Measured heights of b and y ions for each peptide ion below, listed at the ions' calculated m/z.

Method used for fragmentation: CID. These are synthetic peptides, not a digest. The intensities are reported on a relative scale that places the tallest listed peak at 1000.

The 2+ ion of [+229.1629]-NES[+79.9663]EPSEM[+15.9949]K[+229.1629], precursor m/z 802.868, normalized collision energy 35
m/z 344.213 (20) <b1>
m/z 370.197 (10) <y4++>
m/z 376.276 (70) <y1>
m/z 418.723 (20) <y5++>
m/z 473.256 (80) <b2>
m/z 523.311 (20) <y2>
m/z 631.265 (30) <y8++>
m/z 640.254 (30) <b3>
m/z 652.354 (20) <y3>
m/z 739.386 (1000) <y4>
m/z 769.297 (70) <b4>
m/z 836.439 (160) <y5>
m/z 866.349 (10) <b5>
m/z 965.481 (100) <y6>
m/z 1082.424 (30) <b7>
m/z 1132.479 (30) <y7>
m/z 1229.459 (20) <b8>
m/z 1261.522 (20) <y8>

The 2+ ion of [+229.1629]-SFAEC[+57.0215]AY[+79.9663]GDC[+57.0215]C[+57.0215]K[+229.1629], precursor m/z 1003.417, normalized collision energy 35
m/z 317.202 (70) <b1>
m/z 376.276 (290) <y1>
m/z 464.271 (190) <b2>
m/z 535.308 (240) <b3>
m/z 536.306 (170) <y2>
m/z 556.211 (10) <y6++>
m/z 591.730 (20) <y7++>
m/z 664.350 (500) <b4>
m/z 671.745 (40) <y8++>
m/z 696.337 (1000) <y3>
m/z 736.266 (30) <y9++>
m/z 771.785 (20) <y10++>
m/z 811.364 (70) <y4>
m/z 824.381 (250) <b5>
m/z 845.319 (80) <y11++>
m/z 868.385 (350) <y5>
m/z 895.418 (220) <b6>
m/z 1111.415 (220) <y6>
m/z 1138.448 (190) <b7>
m/z 1182.452 (220) <y7>
m/z 1195.469 (50) <b8>
m/z 1310.496 (800) <b9>
m/z 1342.483 (180) <y8>
m/z 1470.527 (100) <b10>
m/z 1471.526 (40) <y9>
m/z 1542.563 (170) <y10>
m/z 1630.557 (70) <b11>
m/z 1689.631 (90) <y11>

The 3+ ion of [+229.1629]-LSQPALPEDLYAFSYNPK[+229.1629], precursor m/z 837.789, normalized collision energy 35
m/z 343.254 (81) <b1>
m/z 375.721 (30) <y4++>
m/z 376.276 (444) <y1>
m/z 430.286 (40) <b2>
m/z 473.328 (1000) <y2>
m/z 492.771 (20) <y6++>
m/z 528.290 (20) <y7++>
m/z 558.345 (242) <b3>
m/z 587.371 (505) <y3>
m/z 609.821 (20) <y8++>
m/z 655.398 (30) <b4>
m/z 666.363 (20) <y9++>
m/z 723.877 (61) <y10++>
m/z 726.435 (303) <b5>
m/z 750.435 (354) <y4>
m/z 788.398 (71) <y11++>
m/z 839.519 (222) <b6>
m/z 893.467 (20) <y13++>
m/z 928.985 (20) <y14++>
m/z 936.572 (10) <b7>
m/z 977.512 (30) <y15++>
m/z 984.535 (202) <y6>
m/z 1041.541 (40) <y16++>
m/z 1055.572 (192) <y7>
m/z 1065.614 (20) <b8>
m/z 1085.057 (10) <y17++>
m/z 1180.641 (40) <b9>
m/z 1218.636 (20) <y8>
m/z 1293.725 (81) <b10>
m/z 1456.788 (61) <b11>
m/z 1527.826 (71) <b12>
m/z 1674.894 (10) <b13>

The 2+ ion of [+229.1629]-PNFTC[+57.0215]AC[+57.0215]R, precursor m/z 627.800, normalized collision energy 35
m/z 283.612 (50) <y4++>
m/z 327.223 (40) <b1>
m/z 335.150 (80) <y2>
m/z 406.187 (130) <y3>
m/z 407.670 (50) <y6++>
m/z 441.266 (360) <b2>
m/z 566.217 (200) <y4>
m/z 588.334 (450) <b3>
m/z 667.265 (370) <y5>
m/z 689.382 (480) <b4>
m/z 814.333 (320) <y6>
m/z 849.413 (710) <b5>
m/z 920.450 (1000) <b6>
m/z 928.376 (250) <y7>
m/z 1080.480 (630) <b7>

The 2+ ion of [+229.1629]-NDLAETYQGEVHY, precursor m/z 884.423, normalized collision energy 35
m/z 319.140 (180) <y2>
m/z 344.213 (20) <b1>
m/z 418.208 (70) <y3>
m/z 459.240 (160) <b2>
m/z 547.251 (10) <y4>
m/z 572.324 (80) <b3>
m/z 604.273 (70) <y5>
m/z 643.361 (140) <b4>
m/z 732.331 (20) <y6>
m/z 772.404 (250) <b5>
m/z 793.886 (1000) <b12++>
m/z 873.452 (90) <b6>
m/z 895.394 (30) <y7>
m/z 996.442 (70) <y8>
m/z 1036.515 (110) <b7>
m/z 1125.485 (30) <y9>
m/z 1164.573 (210) <b8>
m/z 1196.522 (40) <y10>
m/z 1221.595 (70) <b9>
m/z 1309.606 (80) <y11>
m/z 1350.637 (410) <b10>
m/z 1449.706 (670) <b11>

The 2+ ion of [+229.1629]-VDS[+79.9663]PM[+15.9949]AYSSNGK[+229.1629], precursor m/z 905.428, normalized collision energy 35
m/z 329.239 (70) <b1>
m/z 376.276 (80) <y1>
m/z 433.297 (80) <y2>
m/z 442.737 (30) <y6++>
m/z 444.266 (680) <b2>
m/z 547.340 (70) <y3>
m/z 600.300 (30) <y9++>
m/z 611.264 (50) <b3>
m/z 634.372 (80) <y4>
m/z 708.317 (10) <b4>
m/z 721.404 (220) <y5>
m/z 741.313 (20) <y11++>
m/z 855.352 (530) <b5>
m/z 884.468 (230) <y6>
m/z 926.389 (70) <b6>
m/z 955.505 (130) <y7>
m/z 1089.453 (80) <b7>
m/z 1102.540 (20) <y8>
m/z 1176.485 (10) <b8>
m/z 1199.593 (1000) <y9>
m/z 1366.591 (180) <y10>
m/z 1377.560 (20) <b10>
m/z 1481.618 (30) <y11>

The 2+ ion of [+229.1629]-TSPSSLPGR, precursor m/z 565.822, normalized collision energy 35
m/z 175.119 (120) <y1>
m/z 232.140 (10) <y2>
m/z 329.193 (290) <y3>
m/z 331.218 (310) <b1>
m/z 357.201 (10) <y7++>
m/z 400.717 (90) <y8++>
m/z 418.250 (370) <b2>
m/z 442.277 (80) <y4>
m/z 529.309 (90) <y5>
m/z 602.335 (80) <b4>
m/z 616.341 (60) <y6>
m/z 689.367 (490) <b5>
m/z 713.394 (720) <y7>
m/z 800.426 (570) <y8>
m/z 802.451 (1000) <b6>
m/z 899.504 (10) <b7>
m/z 956.525 (230) <b8>

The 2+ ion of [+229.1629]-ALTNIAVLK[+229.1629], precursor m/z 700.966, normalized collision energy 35
m/z 301.207 (460) <b1>
m/z 330.236 (10) <y4++>
m/z 376.276 (910) <y1>
m/z 386.778 (40) <y5++>
m/z 414.291 (430) <b2>
m/z 443.800 (10) <y6++>
m/z 489.360 (930) <y2>
m/z 515.339 (280) <b3>
m/z 550.866 (10) <y8++>
m/z 588.428 (490) <y3>
m/z 629.382 (620) <b4>
m/z 659.465 (1000) <y4>
m/z 742.466 (540) <b5>
m/z 772.549 (230) <y5>
m/z 813.503 (460) <b6>
m/z 886.592 (250) <y6>
m/z 912.572 (420) <b7>
m/z 987.640 (300) <y7>
m/z 1025.656 (200) <b8>
m/z 1100.724 (90) <y8>

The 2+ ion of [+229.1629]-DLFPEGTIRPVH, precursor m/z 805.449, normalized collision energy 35
m/z 345.197 (419) <b1>
m/z 352.198 (32) <y3>
m/z 458.281 (419) <b2>
m/z 508.299 (32) <y4>
m/z 605.350 (742) <b3>
m/z 621.383 (32) <y5>
m/z 629.853 (355) <b9++>
m/z 678.380 (32) <b10++>
m/z 702.402 (65) <b4>
m/z 722.431 (32) <y6>
m/z 727.914 (323) <b11++>
m/z 779.452 (484) <y7>
m/z 831.445 (258) <b5>
m/z 888.466 (32) <b6>
m/z 908.495 (32) <y8>
m/z 989.514 (65) <b7>
m/z 1005.548 (1000) <y9>
m/z 1102.598 (65) <b8>
m/z 1152.616 (258) <y10>
m/z 1258.699 (65) <b9>
m/z 1265.700 (226) <y11>
m/z 1454.820 (129) <b11>

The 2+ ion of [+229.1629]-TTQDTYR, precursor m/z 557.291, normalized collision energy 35
m/z 175.119 (62) <y1>
m/z 331.218 (37) <b1>
m/z 338.182 (37) <y2>
m/z 432.266 (37) <b2>
m/z 439.230 (864) <y3>
m/z 560.324 (12) <b3>
m/z 675.351 (1000) <b4>
m/z 682.315 (25) <y5>
m/z 776.399 (148) <b5>
m/z 783.363 (62) <y6>
m/z 939.462 (111) <b6>